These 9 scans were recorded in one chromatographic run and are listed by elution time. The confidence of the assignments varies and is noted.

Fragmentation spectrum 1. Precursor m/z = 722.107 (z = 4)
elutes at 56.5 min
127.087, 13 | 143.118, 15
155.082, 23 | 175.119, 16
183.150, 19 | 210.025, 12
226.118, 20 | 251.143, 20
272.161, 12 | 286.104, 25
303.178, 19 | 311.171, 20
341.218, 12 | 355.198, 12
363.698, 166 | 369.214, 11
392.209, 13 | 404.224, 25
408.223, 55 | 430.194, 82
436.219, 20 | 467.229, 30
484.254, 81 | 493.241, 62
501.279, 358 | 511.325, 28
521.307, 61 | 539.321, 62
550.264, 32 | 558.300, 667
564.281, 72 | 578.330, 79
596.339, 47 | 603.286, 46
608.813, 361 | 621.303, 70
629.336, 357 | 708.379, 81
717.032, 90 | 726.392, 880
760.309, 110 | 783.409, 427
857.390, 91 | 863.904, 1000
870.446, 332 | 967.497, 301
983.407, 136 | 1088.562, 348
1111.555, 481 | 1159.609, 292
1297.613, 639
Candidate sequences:
  GLTGPIGPP(+15.99)GPAGAP(+15.99)GDKGESGP(+15.99)SGPAGPTGAR	0.15
  GLTGPIGP(+15.99)P(+15.99)GPAGAP(+15.99)GDKGESGPSGPAGPTGAR	0.10
  GLTGPIGPP(+15.99)GP(+15.99)AGAP(+15.99)GDKGESGPSGPAGPTGAR	0.05
The site of the modification is ambiguous.
Interpreted peaks, assuming the first:
GP-CO internal	127.087
a2	143.118
GP internal	155.082
y1	175.119
GPA internal	226.118
y5++	251.143
b3	272.161
P(+15.99)GD internal	286.104
y3	303.178
b4-H2O	311.171
y8++	363.698
LTGP internal	369.214
y9++	392.209
y4	404.224
b5-H2O	408.223
DKGE internal	430.194
PP(+15.99)GPA internal	436.219
P(+15.99)GPAGA internal	467.229
y5-NH3	484.254
PP(+15.99)GPAG internal	493.241
y5	501.279
a6	511.325
b6-H2O	521.307
b6	539.321
y6	558.300
y13++	564.281
b7-H2O	578.330
b7	596.339
y7	629.336
y8-H2O	708.379
y8	726.392
y9	783.409
y19++	863.904
y10	870.446
b14	1159.609

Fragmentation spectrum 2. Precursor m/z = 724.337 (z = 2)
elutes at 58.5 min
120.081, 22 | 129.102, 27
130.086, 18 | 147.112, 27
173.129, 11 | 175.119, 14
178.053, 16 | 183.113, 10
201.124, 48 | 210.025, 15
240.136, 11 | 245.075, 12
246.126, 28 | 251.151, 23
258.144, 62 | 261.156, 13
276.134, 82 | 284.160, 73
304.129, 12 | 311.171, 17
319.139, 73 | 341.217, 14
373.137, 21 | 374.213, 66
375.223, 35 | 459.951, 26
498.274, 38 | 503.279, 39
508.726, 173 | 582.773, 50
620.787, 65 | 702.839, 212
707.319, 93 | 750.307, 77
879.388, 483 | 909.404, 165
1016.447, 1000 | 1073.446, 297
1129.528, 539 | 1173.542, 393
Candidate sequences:
  (+43.01)-FQLHDC(+57.02)TQVEK	0.80
Interpreted peaks:
F immonium	120.081
y1-H2O	129.102
y1-NH3	130.086
y1	147.112
LH internal	251.151
y2-H2O	258.144
b2	319.139
y3	375.223
y4	503.279
y8++	508.726
y10-NH3++	620.787
y7	879.388
y8	1016.447
b8	1073.446
y9	1129.528

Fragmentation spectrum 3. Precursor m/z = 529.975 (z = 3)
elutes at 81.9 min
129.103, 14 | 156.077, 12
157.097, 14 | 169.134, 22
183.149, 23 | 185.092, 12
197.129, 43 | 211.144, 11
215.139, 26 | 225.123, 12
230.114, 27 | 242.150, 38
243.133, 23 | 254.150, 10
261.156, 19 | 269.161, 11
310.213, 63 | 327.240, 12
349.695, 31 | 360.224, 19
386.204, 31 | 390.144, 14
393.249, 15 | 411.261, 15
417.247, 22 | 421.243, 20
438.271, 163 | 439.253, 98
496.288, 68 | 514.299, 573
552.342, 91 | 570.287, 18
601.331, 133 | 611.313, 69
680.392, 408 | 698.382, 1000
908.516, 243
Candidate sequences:
  LQ(+0.98)PVLQPLPSPGVGGK	0.75
  LQPVLQ(+0.98)PLPSPGVGGK	0.10
The site of the modification is ambiguous.
Interpreted peaks, assuming the first:
y1-H2O	129.103
GV internal	157.097
PV-CO internal	169.134
PL-CO internal	183.149
PS internal	185.092
PV internal	197.129
PL internal	211.144
a2	215.139
b2-H2O	225.123
LQ internal	242.150
b2	243.133
PGV internal	254.150
y3	261.156
PVL internal	310.213
y8++	349.695
y4	360.224
a4	411.261
y5	417.247
b4-H2O	421.243
PVLQ internal	438.271
b4	439.253
y6	514.299
b5	552.342
y7	601.331
b6	680.392
y8	698.382
y10	908.516

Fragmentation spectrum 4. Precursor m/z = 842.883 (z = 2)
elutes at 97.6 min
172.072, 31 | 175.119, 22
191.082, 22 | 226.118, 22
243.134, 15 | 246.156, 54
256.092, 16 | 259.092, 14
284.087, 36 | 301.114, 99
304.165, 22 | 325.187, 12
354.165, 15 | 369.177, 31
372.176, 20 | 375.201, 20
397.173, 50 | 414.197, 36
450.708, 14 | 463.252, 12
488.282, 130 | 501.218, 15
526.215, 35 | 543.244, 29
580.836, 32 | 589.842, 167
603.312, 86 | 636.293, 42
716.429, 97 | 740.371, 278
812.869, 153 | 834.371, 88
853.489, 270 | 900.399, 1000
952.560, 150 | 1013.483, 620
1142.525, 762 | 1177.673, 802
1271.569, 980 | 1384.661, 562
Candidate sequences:
  (+43.01)-QELEEIC(+57.02)HDLEAR	0.70
Interpreted peaks:
b1	172.072
y1	175.119
EL internal	243.134
y2	246.156
EE internal	259.092
b2-NH3	284.087
b2	301.114
ELE-H2O internal	354.165
ELE internal	372.176
y3	375.201
b3-NH3	397.173
b3	414.197
y7++	450.708
y4	488.282
ELEE internal	501.218
b4-NH3	526.215
b4	543.244
y5	603.312
y10++	636.293
y6	740.371
precursor-NH3++	834.371
y7	900.399
y8	1013.483
y9	1142.525
y10	1271.569
y11	1384.661

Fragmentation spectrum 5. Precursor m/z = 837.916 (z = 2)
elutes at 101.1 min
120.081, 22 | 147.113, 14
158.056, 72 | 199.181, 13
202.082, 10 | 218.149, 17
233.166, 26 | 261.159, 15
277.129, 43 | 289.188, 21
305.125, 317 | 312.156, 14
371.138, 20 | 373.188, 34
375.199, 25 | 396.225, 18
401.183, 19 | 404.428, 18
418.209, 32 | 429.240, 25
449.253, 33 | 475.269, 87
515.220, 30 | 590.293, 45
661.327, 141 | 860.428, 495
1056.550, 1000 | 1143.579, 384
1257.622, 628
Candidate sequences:
  (+43.01)-NFINSPVAQADWAAK	0.80
Interpreted peaks:
F immonium	120.081
y1	147.113
b1	158.056
NS internal	202.082
y2	218.149
FI-CO internal	233.166
FI internal	261.159
a2	277.129
y3	289.188
b2	305.125
PVAQ internal	396.225
b3-NH3	401.183
b3	418.209
y4	475.269
b4-NH3	515.220
y5	590.293
y6	661.327
y8	860.428
y10	1056.550
y11	1143.579
y12	1257.622

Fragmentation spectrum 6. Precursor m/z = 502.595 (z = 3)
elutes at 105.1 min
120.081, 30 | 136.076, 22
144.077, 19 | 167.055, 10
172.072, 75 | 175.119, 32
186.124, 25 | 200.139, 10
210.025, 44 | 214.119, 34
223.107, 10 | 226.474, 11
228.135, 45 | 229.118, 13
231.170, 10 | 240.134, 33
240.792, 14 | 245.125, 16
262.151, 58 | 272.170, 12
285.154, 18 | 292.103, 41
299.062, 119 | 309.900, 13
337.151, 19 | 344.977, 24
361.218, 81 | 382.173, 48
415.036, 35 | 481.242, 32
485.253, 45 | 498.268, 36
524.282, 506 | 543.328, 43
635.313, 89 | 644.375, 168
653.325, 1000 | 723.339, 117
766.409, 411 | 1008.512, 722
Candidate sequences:
  (+43.01)-QINVGNALEYVSR	0.80
Interpreted peaks:
Y immonium	136.076
a1	144.077
b1	172.072
y1	175.119
NV-CO internal	186.124
IN-CO internal	200.139
NV internal	214.119
IN internal	228.135
y2-NH3	245.125
y2	262.151
b2	285.154
y3	361.218
b3-NH3	382.173
b4-NH3	481.242
b4	498.268
y4	524.282
y5-H2O	635.313
y5	653.325
b7-NH3	723.339
y6	766.409
y9	1008.512

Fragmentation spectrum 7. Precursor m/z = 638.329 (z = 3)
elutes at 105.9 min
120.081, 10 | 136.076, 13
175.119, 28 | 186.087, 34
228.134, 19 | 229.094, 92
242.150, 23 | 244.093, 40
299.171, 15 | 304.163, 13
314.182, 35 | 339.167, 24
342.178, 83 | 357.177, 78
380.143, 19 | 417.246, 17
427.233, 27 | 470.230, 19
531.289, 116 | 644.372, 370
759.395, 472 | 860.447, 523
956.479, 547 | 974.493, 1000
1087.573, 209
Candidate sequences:
  (+43.01)-ANLQIDQINTDLNLER	0.70
Interpreted peaks:
y1	175.119
NL internal	228.134
b2	229.094
LQ internal	242.150
DQ internal	244.093
y2	304.163
a3	314.182
b3	342.178
QID internal	357.177
y3	417.246
y4	531.289
y5	644.372
y6	759.395
y7	860.447
y8-H2O	956.479
y8	974.493
y9	1087.573

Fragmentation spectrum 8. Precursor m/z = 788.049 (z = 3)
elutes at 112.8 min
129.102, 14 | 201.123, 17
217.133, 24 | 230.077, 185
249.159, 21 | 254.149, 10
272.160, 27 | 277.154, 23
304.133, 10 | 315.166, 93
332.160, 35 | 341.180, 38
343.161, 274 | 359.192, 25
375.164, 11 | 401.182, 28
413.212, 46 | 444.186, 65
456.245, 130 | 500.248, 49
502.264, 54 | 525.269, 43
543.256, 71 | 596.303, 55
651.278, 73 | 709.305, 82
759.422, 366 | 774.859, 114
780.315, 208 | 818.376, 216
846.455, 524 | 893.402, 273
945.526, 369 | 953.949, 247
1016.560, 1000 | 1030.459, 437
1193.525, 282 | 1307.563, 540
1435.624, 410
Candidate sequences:
  (+43.01)-DALLSALSIQNYHLEC(+57.02)NETK	0.80
Interpreted peaks:
y1-H2O	129.102
LS internal	201.123
b2	230.077
LSA-H2O internal	254.149
LSA internal	272.160
a3	315.166
b3	343.161
y3-H2O	359.192
b4	456.245
b5-H2O	525.269
YHLE internal	543.256
b6-H2O	596.303
y5	651.278
y11-H2O++	709.305
y12++	774.859
y6	780.315
y13++	818.376
y7	893.402
y16++	953.949
y8	1030.459
y9	1193.525
y10	1307.563
y11	1435.624

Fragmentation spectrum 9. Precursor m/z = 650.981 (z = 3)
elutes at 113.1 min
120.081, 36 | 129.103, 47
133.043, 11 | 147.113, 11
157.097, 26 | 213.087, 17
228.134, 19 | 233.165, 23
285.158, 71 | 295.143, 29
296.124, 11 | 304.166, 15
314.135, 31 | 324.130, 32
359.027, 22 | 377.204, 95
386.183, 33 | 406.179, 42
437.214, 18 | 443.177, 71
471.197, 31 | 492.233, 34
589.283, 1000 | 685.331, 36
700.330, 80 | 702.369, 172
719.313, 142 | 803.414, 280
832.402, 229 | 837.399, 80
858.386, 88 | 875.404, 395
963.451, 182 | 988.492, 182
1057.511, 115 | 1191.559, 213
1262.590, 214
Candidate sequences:
  (+43.01)-LFTFHADIC(+57.02)TLPDTEK	0.85
Calculated monoisotopic mass: 1949.9193 Da; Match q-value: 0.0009
Interpreted peaks:
F immonium	120.081
a1	129.103
C(cam) immonium	133.043
y1	147.113
b1	157.097
PD internal	213.087
y5++	295.143
PDT-H2O internal	296.124
b2	304.166
PDT internal	314.135
HAD internal	324.130
y3	377.204
TFH internal	386.183
HADI internal	437.214
PDTE internal	443.177
FHAD internal	471.197
y4	492.233
y5	589.283
y12++	700.330
y6	702.369
y7	803.414
b7	875.404
y8	963.451
b8	988.492
y10	1191.559
y11	1262.590

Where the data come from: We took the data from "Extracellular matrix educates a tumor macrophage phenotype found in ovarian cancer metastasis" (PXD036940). Taxon: Homo sapiens. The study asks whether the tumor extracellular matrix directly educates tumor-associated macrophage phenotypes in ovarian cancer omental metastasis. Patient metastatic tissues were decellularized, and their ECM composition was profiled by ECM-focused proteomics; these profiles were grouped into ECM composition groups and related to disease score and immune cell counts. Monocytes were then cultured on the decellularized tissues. The sample: clinical group: ovarian cancer metastasis; extract: ECM enrichment, urea solubilization, trypsin digest. For digestion, trypsin was used. Measured on Q Exactive.